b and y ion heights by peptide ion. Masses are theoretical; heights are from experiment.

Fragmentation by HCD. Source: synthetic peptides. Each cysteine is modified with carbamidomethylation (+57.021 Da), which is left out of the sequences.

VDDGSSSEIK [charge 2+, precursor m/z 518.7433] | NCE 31
147.113 : 14.0 y1
215.103 : 51.0 b2
260.197 : 15.0 y2
330.130 : 11.0 b3
354.182 : 5.0 y7++
389.239 : 5.0 y3
411.696 : 13.0 y8++
474.183 : 1.0 b5
476.271 : 17.0 y4
563.304 : 17.0 y5
648.247 : 4.0 b7
650.336 : 15.0 y6
707.357 : 42.0 y7
822.384 : 100.0 y8
890.374 : 2.0 b9
937.411 : 92.0 y9

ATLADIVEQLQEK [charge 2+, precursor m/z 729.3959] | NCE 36
147.113 : 15.6 y1
173.092 : 60.0 b2
276.155 : 33.3 y2
286.176 : 46.7 b3
357.213 : 15.6 b4
404.214 : 60.0 y3
472.240 : 40.0 b5
517.298 : 82.2 y4
645.357 : 46.7 y5
774.399 : 86.7 y6
873.468 : 100.0 y7
986.552 : 33.3 y8
1101.579 : 53.3 y9
1172.616 : 44.4 y10
1285.700 : 6.7 y11

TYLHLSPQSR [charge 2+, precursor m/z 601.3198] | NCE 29
175.119 : 7.0 y1
265.118 : 46.0 b2
378.202 : 2.0 b3
390.210 : 3.0 y3
412.722 : 93.0 y7++
469.264 : 46.0 y8++
487.262 : 51.0 y4
515.261 : 32.0 b4
550.796 : 4.0 y9++
574.294 : 88.0 y5
628.345 : 20.0 b5
687.378 : 100.0 y6
715.377 : 10.0 b6
824.437 : 72.0 y7
937.521 : 21.0 y8

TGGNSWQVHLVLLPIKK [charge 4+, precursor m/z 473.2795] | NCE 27
147.113 : 17.0 y1
159.076 : 18.0 b2
216.098 : 4.0 b3
243.176 : 35.0 y4++
275.208 : 16.0 y2
299.718 : 4.0 y5++
330.141 : 4.0 b4
388.292 : 6.0 y3
417.173 : 2.0 b5
484.223 : 8.0 b9++
485.345 : 100.0 y4
491.982 : 6.0 y12+++
520.992 : 5.0 y13+++
530.866 : 8.0 y9++
540.765 : 19.0 b10++
578.014 : 2.0 y15+++
580.400 : 11.0 y10++
590.299 : 24.0 b11++
597.021 : 3.0 y16+++
598.429 : 10.0 y5
644.429 : 21.0 y11++
646.841 : 19.0 b12++
711.513 : 9.0 y6
737.469 : 20.0 y12++
780.985 : 21.0 y13++
810.581 : 5.0 y7
923.665 : 4.0 y8
1179.591 : 5.0 b11

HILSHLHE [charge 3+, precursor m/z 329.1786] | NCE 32
148.060 : 26.0 y1
251.150 : 100.0 b2
268.135 : 4.0 y4++
285.119 : 65.0 y2
294.666 : 4.0 b5++
311.651 : 5.0 y5++
364.234 : 19.0 b3
398.203 : 12.0 y3
451.266 : 16.0 b4
535.262 : 4.0 y4
588.325 : 10.0 b5
622.294 : 8.0 y5
701.409 : 3.0 b6
735.378 : 4.0 y6

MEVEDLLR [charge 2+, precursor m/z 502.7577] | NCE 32
175.119 : 12.0 y1
261.090 : 60.0 b2
288.203 : 5.0 y2
360.159 : 4.0 b3
372.716 : 1.0 y6++
401.287 : 19.0 y3
516.314 : 22.0 y4
645.357 : 48.0 y5
744.425 : 100.0 y6
873.468 : 38.0 y7

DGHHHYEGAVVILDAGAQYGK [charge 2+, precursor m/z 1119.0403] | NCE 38
147.113 : 23.0 y1
204.134 : 58.0 y2
310.115 : 89.0 b3
367.198 : 90.0 y3
447.173 : 82.0 b4
495.256 : 22.0 y4
552.236 : 100.0 b10++
566.293 : 21.0 y5
584.232 : 63.0 b5
601.771 : 63.0 b11++
623.315 : 34.0 y6
658.313 : 29.0 b12++
694.352 : 50.0 y7
747.296 : 37.0 b6
772.368 : 11.0 b14++
809.379 : 11.0 y8
876.338 : 31.0 b7
933.360 : 8.0 b8
1004.397 : 56.0 b9
1035.547 : 10.0 y10
1103.465 : 46.0 b10
1134.615 : 9.0 y11
1202.534 : 42.0 b11
1315.618 : 10.0 b12

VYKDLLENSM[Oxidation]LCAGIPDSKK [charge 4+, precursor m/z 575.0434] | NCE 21
263.139 : 6.7 b2
287.663 : 23.3 y5++
366.718 : 10.0 b6++
431.239 : 13.3 b7++
441.553 : 3.3 y12+++
479.567 : 6.7 y13+++
488.261 : 10.0 b8++
522.581 : 3.3 y14+++
544.792 : 6.7 y10++
560.276 : 3.3 y15+++
574.320 : 100.0 y5
618.310 : 10.0 y11++
619.345 : 6.7 b5
661.837 : 20.0 b11++
679.011 : 30.0 y18+++
718.847 : 40.0 y13++
732.429 : 10.0 b6
733.366 : 33.3 y19+++
744.425 : 6.7 y7
783.369 : 26.7 y14++
805.881 : 16.7 b14++
815.462 : 3.3 y8
861.472 : 6.7 b7

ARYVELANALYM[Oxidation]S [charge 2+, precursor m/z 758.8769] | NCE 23
228.146 : 2.0 b2
253.085 : 72.0 y2
416.149 : 75.0 y3
459.246 : 9.0 b8++
490.277 : 9.0 b4
494.764 : 26.0 b9++
529.233 : 15.0 y4
551.306 : 25.0 b10++
600.270 : 8.0 y5
619.320 : 13.0 b5
632.838 : 28.0 b11++
706.356 : 35.0 b12++
714.313 : 8.0 y6
732.404 : 17.0 b6
785.350 : 7.0 y7
803.441 : 23.0 b7
898.434 : 4.0 y8
917.484 : 16.0 b8
988.521 : 39.0 b9
1101.605 : 100.0 b10
1264.668 : 58.0 b11

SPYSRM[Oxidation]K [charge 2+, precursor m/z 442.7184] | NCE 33
147.113 : 9.2 y1
185.092 : 37.9 b2
294.148 : 3.4 y2
348.155 : 4.6 b3
350.676 : 12.6 y5++
369.666 : 3.4 b6++
399.202 : 100.0 y6++
450.249 : 4.6 y3
537.281 : 55.2 y4
591.289 : 3.4 b5
700.345 : 94.2 y5
738.324 : 1.1 b6
797.397 : 8.0 y6

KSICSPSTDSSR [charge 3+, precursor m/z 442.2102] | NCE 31
175.119 : 20.0 y1
216.134 : 3.0 b2
245.128 : 11.0 b4++
262.151 : 10.0 y2
283.132 : 5.0 y5++
288.644 : 5.0 b5++
329.218 : 17.0 b3
349.183 : 87.0 y3
375.175 : 34.0 y7++
380.687 : 2.0 b7++
464.210 : 87.0 y4
489.249 : 29.0 b4
565.258 : 100.0 y5
576.281 : 95.0 b5
652.290 : 75.0 y6
673.334 : 3.0 b6
749.342 : 36.0 y7
760.366 : 11.0 b7
836.374 : 3.0 y8

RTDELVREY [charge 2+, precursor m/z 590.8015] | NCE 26
182.081 : 16.0 y1
258.156 : 7.0 b2
311.124 : 5.0 y2
357.693 : 6.0 b6++
373.183 : 97.0 b3
435.743 : 60.0 b7++
467.225 : 6.0 y3
500.265 : 61.0 b8++
502.226 : 29.0 b4
615.310 : 27.0 b5
679.377 : 27.0 y5
714.378 : 31.0 b6
808.420 : 100.0 y6
923.447 : 16.0 y7
1024.495 : 27.0 y8